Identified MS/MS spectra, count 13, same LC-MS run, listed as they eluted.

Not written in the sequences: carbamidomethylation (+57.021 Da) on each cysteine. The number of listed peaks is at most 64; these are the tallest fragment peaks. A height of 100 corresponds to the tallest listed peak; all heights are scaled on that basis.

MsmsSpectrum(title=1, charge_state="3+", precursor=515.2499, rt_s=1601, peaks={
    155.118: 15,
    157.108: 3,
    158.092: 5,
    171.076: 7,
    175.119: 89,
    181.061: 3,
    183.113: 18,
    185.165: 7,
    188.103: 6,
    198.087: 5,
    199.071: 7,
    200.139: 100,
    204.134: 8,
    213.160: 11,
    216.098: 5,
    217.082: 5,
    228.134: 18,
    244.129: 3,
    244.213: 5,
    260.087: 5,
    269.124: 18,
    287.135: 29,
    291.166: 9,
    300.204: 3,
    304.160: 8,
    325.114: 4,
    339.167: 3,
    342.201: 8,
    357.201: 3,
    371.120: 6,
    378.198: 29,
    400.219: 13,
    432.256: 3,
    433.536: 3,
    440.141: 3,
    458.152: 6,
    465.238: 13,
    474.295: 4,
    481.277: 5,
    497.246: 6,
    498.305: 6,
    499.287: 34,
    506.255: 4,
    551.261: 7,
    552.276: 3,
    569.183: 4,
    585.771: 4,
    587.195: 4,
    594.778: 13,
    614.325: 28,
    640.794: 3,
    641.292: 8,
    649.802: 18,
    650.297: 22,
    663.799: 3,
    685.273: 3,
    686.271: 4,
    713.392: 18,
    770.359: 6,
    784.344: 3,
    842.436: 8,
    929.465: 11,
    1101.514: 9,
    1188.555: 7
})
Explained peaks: y2 +GK at 204.134 | y3 +S at 291.166 | y4 +S at 378.198 | y6 +VH at 614.325 | y7 +V at 713.392 | y7 2+ at 357.201 | y8 +E at 842.436 | y9 +S at 929.465 | y9 2+ at 465.238 | y11 +GD at 1101.514 | y11 2+ at 551.261 | y12 +S at 1188.555 | y12 2+ at 594.778 | b2 +NI at 228.134 | y5-H2O at 497.246 | y12-H2O 2+ at 585.771 | y13-H2O 2+ at 649.802 | y13-NH3 2+ at 650.297 | b3-NH3 at 339.167 | b7-NH3 at 685.273 | a2 at 200.139 | internal QS-CO at 188.103 | internal QS-H2O at 198.087 | internal SE-H2O at 199.071 | internal QS at 216.098 | internal SE at 217.082 | internal SGD at 260.087
Proposed sequence: NIQSGDSEVVHSSGK [99%]
From protein: Uncharacterized protein (EHI_068510, C4LU42); Residues: 54-68

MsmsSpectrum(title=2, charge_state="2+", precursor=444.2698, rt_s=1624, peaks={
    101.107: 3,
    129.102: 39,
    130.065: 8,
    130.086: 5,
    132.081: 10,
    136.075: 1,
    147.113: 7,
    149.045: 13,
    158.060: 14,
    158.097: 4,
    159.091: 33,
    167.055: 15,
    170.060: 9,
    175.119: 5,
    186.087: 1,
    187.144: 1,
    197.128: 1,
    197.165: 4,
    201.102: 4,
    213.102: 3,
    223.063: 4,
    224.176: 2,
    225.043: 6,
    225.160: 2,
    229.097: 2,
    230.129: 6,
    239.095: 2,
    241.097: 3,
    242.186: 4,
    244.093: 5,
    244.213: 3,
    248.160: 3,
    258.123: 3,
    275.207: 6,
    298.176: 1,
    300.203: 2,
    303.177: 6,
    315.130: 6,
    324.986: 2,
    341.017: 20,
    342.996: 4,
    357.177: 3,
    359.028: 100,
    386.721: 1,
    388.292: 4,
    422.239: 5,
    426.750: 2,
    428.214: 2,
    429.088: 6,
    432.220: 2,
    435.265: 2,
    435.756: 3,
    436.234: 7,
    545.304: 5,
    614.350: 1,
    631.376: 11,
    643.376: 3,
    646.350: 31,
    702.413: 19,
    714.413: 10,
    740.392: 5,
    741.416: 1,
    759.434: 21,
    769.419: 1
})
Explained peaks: y1 +R at 175.119 | y2 +Q at 303.177 | y3 +E at 432.220 | y4 +L at 545.304 | y5 +T at 646.350 | y6 +L at 759.434 | b2 +KL at 242.186 | b2-H2O at 224.176 | b2-NH3 at 225.160 | a1 at 101.107 | prec-H2O 2+ at 435.265 | prec-NH3 2+ at 435.756
Proposed sequence: KLTLEQR [99%]
From protein: 60S ribosomal protein L5, putative (EHI_006860, C4LU56); Residues: 265-271

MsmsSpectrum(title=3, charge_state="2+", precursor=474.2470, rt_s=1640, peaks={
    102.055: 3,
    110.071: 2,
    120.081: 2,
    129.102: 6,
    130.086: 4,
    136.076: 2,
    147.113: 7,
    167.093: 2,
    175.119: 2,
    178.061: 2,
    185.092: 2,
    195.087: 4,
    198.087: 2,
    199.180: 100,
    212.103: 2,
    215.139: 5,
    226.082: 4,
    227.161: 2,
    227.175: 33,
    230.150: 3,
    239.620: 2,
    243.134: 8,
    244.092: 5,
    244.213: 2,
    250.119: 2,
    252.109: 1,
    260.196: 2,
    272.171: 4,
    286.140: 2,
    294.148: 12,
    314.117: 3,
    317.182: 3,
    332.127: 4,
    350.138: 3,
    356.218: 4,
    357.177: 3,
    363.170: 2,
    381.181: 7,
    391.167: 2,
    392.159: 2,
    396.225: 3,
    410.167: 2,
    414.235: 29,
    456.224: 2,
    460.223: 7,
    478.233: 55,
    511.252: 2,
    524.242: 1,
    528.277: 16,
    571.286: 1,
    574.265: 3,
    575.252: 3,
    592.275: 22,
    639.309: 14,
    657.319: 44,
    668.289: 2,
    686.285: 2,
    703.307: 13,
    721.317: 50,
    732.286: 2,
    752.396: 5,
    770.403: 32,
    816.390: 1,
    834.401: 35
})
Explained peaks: y1 +K at 147.113 | y2 +M(ox) at 294.148 | y3 +S at 381.181 | y4 +P at 478.233 | y4 2+ at 239.620 | y5 +N at 592.275 | y6 +E at 721.317 | y7 +L at 834.401 | b2 +IL at 227.175 | b3 +E at 356.218 | y1-H2O at 129.102 | y1-NH3 at 130.086 | y2-CH4SO at 230.150 | y3-CH4SO at 317.182 | y3-H2O at 363.170 | y4-CH4SO at 414.235 | y4-H2O at 460.223 | y5-CH4SO at 528.277 | y5-H2O at 574.265 | y5-NH3 at 575.252 | y6-CH4SO at 657.319 | y6-H2O at 703.307 | y7-CH4SO at 770.403 | y7-H2O at 816.390 | a2 at 199.180 | internal PS at 185.092 | internal NP at 212.103 | internal LE-CO at 215.139 | internal EN-H2O at 226.082 | internal LE at 243.134 | internal EN at 244.092 | internal PSM(ox)-H2O at 314.117 | internal PSM(ox) at 332.127 | internal LEN at 357.177 | immonium E at 102.055
Proposed sequence: ILENPSM(ox)K [99%]
From protein: protein disulfide-isomerase (EHI_071590, C4MB38); Residues: 344-351

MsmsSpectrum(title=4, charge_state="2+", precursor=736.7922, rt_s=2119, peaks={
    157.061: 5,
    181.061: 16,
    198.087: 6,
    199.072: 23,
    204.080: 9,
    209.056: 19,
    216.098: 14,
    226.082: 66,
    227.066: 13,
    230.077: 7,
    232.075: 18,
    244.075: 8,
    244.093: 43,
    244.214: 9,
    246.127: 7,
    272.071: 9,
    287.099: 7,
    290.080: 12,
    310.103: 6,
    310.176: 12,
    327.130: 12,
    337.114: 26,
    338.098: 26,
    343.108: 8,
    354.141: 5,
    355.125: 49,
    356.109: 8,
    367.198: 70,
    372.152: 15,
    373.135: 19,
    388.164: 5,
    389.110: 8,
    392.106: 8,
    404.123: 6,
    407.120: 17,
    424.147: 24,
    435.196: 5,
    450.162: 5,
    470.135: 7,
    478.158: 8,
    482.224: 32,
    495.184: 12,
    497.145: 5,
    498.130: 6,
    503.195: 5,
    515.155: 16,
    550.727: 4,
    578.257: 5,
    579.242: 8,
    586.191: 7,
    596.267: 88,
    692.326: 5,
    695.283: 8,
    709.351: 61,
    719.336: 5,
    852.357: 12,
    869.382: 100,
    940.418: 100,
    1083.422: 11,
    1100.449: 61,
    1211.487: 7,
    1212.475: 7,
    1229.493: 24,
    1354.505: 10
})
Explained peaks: y2 +YK at 310.176 | y3 +G at 367.198 | y4 +D at 482.224 | y5 +N at 596.267 | y6 +I at 709.351 | y7 +C at 869.382 | y7 2+ at 435.196 | y8 +A at 940.418 | y9 +C at 1100.449 | y9 2+ at 550.727 | y10 +E at 1229.493 | b2 +EN at 244.093 | b3 +E at 373.135 | y5-H2O at 578.257 | y5-NH3 at 579.242 | y6-NH3 at 692.326 | y7-NH3 at 852.357 | y9-NH3 at 1083.422 | y10-H2O at 1211.487 | y10-NH3 at 1212.475 | b2-H2O at 226.082 | b2-NH3 at 227.066 | b3-H2O at 355.125 | b3-NH3 at 356.109 | b4-H2O at 515.155 | b5-H2O at 586.191 | a2 at 216.098 | internal CA-CO at 204.080 | internal ND at 230.077 | internal CA at 232.075 | internal EC-H2O at 272.071 | internal NDG at 287.099 | internal EC at 290.080 | internal CIN at 388.164 | internal CAC at 392.106 | internal NEC at 404.123 | internal NDGY at 450.162 | internal CIND at 503.195
Proposed sequence: ENECACINDGYK [99%]
From protein: EGF-like domain-containing protein (EHI_006980, A0A8U0WPN4); Residues: 591-602

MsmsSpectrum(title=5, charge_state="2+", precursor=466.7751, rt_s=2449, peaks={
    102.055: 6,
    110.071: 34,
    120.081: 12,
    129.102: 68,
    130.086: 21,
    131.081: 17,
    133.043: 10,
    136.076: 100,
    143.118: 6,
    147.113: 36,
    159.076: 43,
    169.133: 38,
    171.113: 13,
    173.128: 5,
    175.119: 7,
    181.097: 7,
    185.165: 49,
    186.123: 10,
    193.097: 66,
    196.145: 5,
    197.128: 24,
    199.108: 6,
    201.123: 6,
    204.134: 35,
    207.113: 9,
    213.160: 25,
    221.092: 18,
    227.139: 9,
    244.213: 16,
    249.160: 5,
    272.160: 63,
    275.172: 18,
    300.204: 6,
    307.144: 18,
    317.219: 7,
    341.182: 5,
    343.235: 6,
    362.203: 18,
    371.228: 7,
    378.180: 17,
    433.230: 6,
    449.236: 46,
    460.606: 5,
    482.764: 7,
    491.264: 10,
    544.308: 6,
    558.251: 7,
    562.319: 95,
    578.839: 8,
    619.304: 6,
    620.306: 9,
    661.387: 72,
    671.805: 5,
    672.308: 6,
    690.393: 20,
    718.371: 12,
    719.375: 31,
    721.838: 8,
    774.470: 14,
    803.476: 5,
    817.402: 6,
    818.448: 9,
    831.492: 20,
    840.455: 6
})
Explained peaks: y1 +K at 147.113 | y2 +G at 204.134 | y3 +A at 275.172 | y4 +S at 362.203 | y5 +S at 449.236 | y6 +L at 562.319 | y7 +V at 661.387 | y8 +L at 774.470 | y9 +G at 831.492 | b2 +TG at 159.076 | b3 +L at 272.160 | b4 +V at 371.228 | y1-H2O at 129.102 | y1-NH3 at 130.086 | y2-H2O at 186.123 | y6-H2O at 544.308 | a2 at 131.081 | a4 at 343.235
Proposed sequence: TGLVLSSAGK [99%]
From protein: MIB/HERC2 domain-containing protein (EHI_181140, C4M602); Residues: 181-190

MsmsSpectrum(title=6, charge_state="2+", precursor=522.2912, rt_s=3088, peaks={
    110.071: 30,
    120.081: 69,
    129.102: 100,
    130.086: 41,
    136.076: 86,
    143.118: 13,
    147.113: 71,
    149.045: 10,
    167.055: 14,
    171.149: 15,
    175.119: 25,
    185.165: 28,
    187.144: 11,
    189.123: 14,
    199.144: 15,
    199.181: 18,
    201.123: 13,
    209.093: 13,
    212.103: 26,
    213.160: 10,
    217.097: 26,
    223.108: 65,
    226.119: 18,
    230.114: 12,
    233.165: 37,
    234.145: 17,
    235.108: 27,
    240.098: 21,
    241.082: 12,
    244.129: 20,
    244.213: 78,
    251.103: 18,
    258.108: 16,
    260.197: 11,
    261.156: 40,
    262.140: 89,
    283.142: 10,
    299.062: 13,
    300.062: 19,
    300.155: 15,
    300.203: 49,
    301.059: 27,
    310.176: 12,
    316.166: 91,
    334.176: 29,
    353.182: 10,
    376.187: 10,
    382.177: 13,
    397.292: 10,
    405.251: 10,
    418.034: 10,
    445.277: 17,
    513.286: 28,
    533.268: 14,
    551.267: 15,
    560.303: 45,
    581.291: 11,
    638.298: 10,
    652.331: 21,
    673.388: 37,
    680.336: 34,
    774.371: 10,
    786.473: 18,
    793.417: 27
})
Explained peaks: y1 +K at 147.113 | y2 +N at 261.156 | y4 +AL at 445.277 | y5 +D at 560.303 | y6 +I at 673.388 | y7 +I at 786.473 | b2 +QE at 258.108 | y1-H2O at 129.102 | y1-NH3 at 130.086 | y2-NH3 at 244.129 | b2-H2O at 240.098 | b2-NH3 at 241.082 | b3-H2O at 353.182 | b5-H2O at 581.291 | b6-H2O at 652.331 | a2 at 230.114 | prec-H2O 2+ at 513.286 | internal IDA at 300.155
Proposed sequence: QEIIDALNK [99%]
From protein: La ribonucleoprotein, putative (EHI_053830, C4MBD7); Residues: 103-111

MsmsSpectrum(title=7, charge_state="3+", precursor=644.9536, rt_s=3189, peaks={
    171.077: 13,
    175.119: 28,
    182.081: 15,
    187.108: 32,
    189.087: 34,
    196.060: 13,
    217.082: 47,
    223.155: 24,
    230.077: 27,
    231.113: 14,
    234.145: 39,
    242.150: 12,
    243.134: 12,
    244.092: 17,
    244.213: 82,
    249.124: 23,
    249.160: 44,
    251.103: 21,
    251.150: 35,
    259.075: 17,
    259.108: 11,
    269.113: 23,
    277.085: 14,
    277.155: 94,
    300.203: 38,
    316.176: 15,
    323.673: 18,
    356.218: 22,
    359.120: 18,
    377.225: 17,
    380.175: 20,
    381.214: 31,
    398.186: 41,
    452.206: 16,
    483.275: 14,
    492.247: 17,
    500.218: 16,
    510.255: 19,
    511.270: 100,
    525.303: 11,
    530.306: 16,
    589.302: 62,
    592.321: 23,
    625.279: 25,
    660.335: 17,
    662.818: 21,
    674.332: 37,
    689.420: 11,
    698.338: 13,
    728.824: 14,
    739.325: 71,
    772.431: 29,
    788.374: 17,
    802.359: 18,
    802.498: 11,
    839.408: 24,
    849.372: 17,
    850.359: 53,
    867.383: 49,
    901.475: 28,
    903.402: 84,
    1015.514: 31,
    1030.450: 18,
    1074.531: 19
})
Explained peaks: y2 +SK at 234.145 | y3 +F at 381.214 | y4 +E at 510.255 | y5 +D at 625.279 | y6 +N at 739.325 | y7 +Q at 867.383 | y8 +Y at 1030.450 | b2 +HI at 251.150 | b3 +M(ox) at 398.186 | b4 +L at 511.270 | b5 +Y at 674.332 | b6 +N at 788.374 | b7 +D at 903.402 | b7 2+ at 452.206 | b13 2+ at 850.359 | y4-H2O at 492.247 | y7-H2O at 849.372 | b3-H2O at 380.175 | b7-CH4SO at 839.408 | a2 at 223.155 | a4 at 483.275 | internal NDE at 359.120
Proposed sequence: HIM(ox)LYNDYQNDEFSK [99%]
From protein: Phospholipase B-like (EHI_097630, C4M934); Residues: 416-430

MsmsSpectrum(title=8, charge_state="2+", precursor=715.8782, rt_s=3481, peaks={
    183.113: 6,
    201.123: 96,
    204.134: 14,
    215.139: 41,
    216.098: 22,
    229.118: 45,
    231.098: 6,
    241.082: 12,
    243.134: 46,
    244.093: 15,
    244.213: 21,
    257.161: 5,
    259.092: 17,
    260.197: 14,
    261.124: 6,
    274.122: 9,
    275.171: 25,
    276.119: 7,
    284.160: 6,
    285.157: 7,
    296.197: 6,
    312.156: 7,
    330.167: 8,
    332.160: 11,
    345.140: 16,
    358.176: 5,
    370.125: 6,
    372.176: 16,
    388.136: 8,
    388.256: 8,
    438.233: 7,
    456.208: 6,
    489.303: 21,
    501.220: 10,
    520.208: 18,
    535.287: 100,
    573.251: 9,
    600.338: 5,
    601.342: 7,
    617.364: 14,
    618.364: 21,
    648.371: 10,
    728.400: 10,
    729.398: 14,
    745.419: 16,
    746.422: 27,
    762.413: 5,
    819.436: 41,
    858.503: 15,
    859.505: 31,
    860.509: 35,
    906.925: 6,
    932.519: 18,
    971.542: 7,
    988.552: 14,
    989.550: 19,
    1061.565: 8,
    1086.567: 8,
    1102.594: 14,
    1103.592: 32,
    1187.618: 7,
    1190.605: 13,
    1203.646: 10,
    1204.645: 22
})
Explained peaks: y2 +LK at 260.197 | y3 +Q at 388.256 | y4 +T at 489.303 | y5 +Q at 617.364 | y6 +Q at 745.419 | y7 +L at 858.503 | b2 +DL at 229.118 | b3 +T at 330.167 | b5 +NE at 573.251 | y5-NH3 at 600.338 | y6-NH3 at 728.400 | b3-H2O at 312.156 | a2 at 201.123 | internal TNE at 345.140
Proposed sequence: DLTNELQQTQLK [99%]
From protein: Myosin heavy chain (EHI_110180, C4LU72); Residues: 1080-1091
Another precursor seems to contribute: IEEELGNIPYAGK, charge 2, m/z 716.87; its peaks: y2 at 204.134 | b2 at 243.134 | y3 at 275.171 | b3 at 372.176 | y4 at 438.233 | b4 at 501.220 | y5 at 535.287 | y6 at 648.371 | y7 at 762.413 | y8 at 819.436 | y9 at 932.519 | y10 at 1061.565 | y11 at 1190.605

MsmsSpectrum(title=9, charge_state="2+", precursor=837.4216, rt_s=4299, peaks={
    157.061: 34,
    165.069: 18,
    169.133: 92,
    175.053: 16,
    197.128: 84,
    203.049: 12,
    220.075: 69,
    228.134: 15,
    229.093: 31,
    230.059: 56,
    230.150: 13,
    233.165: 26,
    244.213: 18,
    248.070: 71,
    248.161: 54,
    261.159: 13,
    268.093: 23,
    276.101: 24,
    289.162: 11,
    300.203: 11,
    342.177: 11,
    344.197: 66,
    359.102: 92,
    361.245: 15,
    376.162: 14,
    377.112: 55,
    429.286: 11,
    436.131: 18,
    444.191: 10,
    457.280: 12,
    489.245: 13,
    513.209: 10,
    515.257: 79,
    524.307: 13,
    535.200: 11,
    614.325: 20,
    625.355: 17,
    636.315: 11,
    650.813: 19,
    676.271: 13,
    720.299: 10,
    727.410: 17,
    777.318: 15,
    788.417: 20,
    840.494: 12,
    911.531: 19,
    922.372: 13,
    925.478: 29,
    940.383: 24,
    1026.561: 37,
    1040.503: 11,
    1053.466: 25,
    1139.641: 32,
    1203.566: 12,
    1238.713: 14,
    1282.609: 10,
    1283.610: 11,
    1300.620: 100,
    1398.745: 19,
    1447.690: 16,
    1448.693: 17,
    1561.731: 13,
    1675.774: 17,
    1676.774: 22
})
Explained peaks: y2 +NR at 289.162 | y4 +PE at 515.257 | y5 +V at 614.325 | y6 +L at 727.410 | y7 +L at 840.494 | y8 +A at 911.531 | y9 +D at 1026.561 | y10 +I at 1139.641 | y11 +V at 1238.713 | y12 +C at 1398.745 | b2 +M(ox)Q at 276.101 | b3 +C at 436.131 | b4 +V at 535.200
Proposed sequence: M(ox)QCVIDALLVPENR [99%]
From protein: Uncharacterized protein (EHI_173480, C4M6I7); Residues: 69-82
Another precursor seems to contribute: CSEPVFINNFPYDHYTYITK, charge 3, m/z 836.72; its peaks: b2 at 248.070 | y2 at 248.161 | y3 at 361.245 | b3 at 377.112 | y4 at 524.307 | y5 at 625.355 | b6 at 720.299 | y6 at 788.417 | y7 at 925.478 | y8 at 1040.503 | y9 at 1203.566 | y10 at 1300.620 | y11 at 1447.690 | y12 at 1561.731 | y13 at 1675.774

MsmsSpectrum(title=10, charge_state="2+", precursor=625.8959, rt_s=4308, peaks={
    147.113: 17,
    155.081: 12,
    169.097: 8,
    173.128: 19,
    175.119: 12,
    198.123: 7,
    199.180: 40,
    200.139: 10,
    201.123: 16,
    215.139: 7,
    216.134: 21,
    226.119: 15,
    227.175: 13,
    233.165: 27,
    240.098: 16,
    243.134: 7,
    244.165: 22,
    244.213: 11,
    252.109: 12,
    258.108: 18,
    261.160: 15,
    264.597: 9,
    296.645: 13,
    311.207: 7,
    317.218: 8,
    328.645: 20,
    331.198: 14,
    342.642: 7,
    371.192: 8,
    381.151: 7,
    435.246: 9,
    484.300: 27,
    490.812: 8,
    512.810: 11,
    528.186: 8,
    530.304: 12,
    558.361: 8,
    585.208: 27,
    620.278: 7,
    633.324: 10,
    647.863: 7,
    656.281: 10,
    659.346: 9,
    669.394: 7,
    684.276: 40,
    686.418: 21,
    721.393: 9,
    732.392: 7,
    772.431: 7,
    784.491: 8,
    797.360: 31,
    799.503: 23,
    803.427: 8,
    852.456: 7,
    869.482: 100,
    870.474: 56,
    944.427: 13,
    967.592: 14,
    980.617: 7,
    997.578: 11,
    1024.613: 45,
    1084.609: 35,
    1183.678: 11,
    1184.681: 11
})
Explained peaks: y1 +K at 147.113 | y3 +GL at 317.218 | y5 +QL at 558.361 | y6 +Q at 686.418 | y7 +L at 799.503 | y9 +PA at 967.592 | y9 2+ at 484.300 | y10 +G at 1024.613 | y10 2+ at 512.810 | b2 +LL at 227.175 | y6-NH3 at 669.394 | a2 at 199.180 | internal GPA at 226.119
Proposed sequence: LLGPALQQLGLK [99%]
From protein: Aminopeptidase (EHI_008380, C4M0L4); Residues: 606-617
Another precursor seems to contribute: HNEM(ox)GVIFIEQVSKPLENLQR, charge 4, m/z 625.08; its peaks: y1 at 175.119 | b2 at 252.109 | b3 at 381.151 | b4 at 528.186 | y4 at 530.304 | b5 at 585.208 | y5 at 659.346 | b6 at 684.276 | y6 at 772.431 | b7 at 797.360 | y7 at 869.482 | b8 at 944.427 | y8 at 997.578 | y9 at 1084.609 | y10 at 1183.678

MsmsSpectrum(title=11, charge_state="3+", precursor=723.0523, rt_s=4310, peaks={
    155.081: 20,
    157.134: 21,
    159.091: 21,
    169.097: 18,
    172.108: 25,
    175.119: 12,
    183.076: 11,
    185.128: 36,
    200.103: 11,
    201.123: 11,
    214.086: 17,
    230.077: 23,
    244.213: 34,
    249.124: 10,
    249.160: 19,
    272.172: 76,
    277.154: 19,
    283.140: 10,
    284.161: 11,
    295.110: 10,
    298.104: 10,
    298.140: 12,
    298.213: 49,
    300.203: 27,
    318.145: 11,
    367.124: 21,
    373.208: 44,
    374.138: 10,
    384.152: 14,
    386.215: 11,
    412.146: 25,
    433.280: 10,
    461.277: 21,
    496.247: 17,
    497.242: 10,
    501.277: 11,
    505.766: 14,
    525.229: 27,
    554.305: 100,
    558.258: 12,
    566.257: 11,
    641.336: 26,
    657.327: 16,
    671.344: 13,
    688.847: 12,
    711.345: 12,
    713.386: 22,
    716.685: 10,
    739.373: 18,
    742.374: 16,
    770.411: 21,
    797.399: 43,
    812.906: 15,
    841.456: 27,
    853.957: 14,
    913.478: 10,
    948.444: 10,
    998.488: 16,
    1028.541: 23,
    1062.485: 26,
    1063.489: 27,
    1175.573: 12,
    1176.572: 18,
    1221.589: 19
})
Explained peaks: y3 +PEK at 373.208 | y6 +PKD at 713.386 | y9 +PFA at 1028.541 | y15 2+ at 797.399 | b2 +AL at 185.128 | b3 +L at 298.213 | b4 +Y at 461.277 | y8-H2O at 913.478 | y9-H2O 2+ at 505.766 | a2 at 157.134 | a4 at 433.280 | internal PAE at 298.140 | internal PAEGPN at 566.257
Proposed sequence: ALLYIPAEGPNPFAPKDPEK [90%]
From protein: 90 kDa heat shock protein, putative (EHI_163480, C4M3S9); Residues: 334-353
Another precursor seems to contribute: QADNLFTSLINTDHVTM(ox)TK, charge 3, m/z 722.36; its peaks: b2 at 200.103 | y4 at 496.247 | y8 at 948.444 | y9 at 1062.485 | y10 at 1175.573

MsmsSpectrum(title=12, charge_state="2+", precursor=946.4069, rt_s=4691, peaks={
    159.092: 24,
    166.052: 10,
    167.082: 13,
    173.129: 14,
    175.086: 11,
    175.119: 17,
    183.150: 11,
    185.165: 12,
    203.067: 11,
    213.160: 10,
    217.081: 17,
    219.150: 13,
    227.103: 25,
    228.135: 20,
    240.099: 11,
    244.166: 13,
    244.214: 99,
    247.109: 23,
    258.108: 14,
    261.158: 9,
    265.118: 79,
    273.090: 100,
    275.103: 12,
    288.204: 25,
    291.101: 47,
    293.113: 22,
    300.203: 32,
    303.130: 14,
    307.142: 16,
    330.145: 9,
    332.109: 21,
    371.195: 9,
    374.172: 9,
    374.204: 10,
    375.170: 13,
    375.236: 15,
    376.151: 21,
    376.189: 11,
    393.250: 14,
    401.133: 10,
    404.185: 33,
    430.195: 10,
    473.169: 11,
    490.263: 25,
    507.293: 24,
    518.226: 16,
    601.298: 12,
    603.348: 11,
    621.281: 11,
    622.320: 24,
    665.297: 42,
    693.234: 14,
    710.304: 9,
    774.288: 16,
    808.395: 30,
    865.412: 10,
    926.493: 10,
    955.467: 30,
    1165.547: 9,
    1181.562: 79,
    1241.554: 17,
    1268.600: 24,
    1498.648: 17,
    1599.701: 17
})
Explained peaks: y3 +FVK at 393.250 | y4 +N at 507.293 | y5 +D at 622.320 | y6 +W at 808.395 | y7 +F at 955.467 | y9 +PE at 1181.562 | y10 +S at 1268.600 | y12 +DD at 1498.648 | y13 +T at 1599.701 | b2 +EY at 293.113 | y4-NH3 at 490.263 | b2-H2O at 275.103 | b3-H2O at 376.151 | b6-H2O at 693.234 | a2 at 265.118 | internal TDD at 332.109 | internal PEF at 374.172 | immonium W at 159.092
Proposed sequence: EYTDDSPEFWDNFVK [99%]
From protein: Ras GTPase-activating protein, putative (EHI_010720, C4LYV9); Residues: 34-48

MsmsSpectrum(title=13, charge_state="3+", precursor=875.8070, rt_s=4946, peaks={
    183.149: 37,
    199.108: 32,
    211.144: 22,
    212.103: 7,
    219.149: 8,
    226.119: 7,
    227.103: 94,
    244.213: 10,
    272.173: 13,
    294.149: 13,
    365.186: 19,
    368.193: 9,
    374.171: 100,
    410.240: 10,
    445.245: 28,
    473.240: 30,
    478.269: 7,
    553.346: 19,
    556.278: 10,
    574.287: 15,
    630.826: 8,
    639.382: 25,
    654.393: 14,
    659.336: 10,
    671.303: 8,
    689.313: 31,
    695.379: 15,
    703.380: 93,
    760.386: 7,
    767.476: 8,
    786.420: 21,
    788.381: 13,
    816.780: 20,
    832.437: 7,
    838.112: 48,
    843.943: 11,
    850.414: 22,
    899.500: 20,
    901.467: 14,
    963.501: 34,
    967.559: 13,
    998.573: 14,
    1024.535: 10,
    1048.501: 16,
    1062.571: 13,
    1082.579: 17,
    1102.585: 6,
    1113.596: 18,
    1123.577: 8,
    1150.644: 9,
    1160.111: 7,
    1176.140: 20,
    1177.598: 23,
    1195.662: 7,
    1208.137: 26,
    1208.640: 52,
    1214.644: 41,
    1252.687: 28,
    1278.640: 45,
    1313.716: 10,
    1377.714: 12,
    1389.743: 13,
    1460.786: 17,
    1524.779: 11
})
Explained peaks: y2 +PR at 272.173 | y5 +PAI at 553.346 | y6 +T at 654.393 | y7 +L at 767.476 | y9 +EA at 967.559 | y10 +D at 1082.579 | y11 +I at 1195.662 | y12 +G at 1252.687 | y13 +H at 1389.743 | y13 2+ at 695.379 | y19 2+ at 1024.535 | y21 2+ +GV at 1102.585 | y23 2+ +PN at 1208.137 | y24 3+ +P at 838.112 | b2 +LP at 211.144 | b11 at 1123.577 | y23-CH4SO 2+ at 1176.140 | a2 at 183.149 | y23 2+ iso1 at 1208.640
Proposed sequence: LPPNGVIVM(ox)EGLHGIDEALTPAIPR [99%]
From protein: Phosphoribulokinase /uridine kinase family protein (EHI_004610, C4LYS1); Residues: 416-440

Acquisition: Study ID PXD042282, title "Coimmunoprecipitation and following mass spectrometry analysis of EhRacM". Sample from Entamoeba histolytica HM-1:IMSS. Protein digestion was performed with trypsin. Instrument used: Orbitrap Fusion Lumos.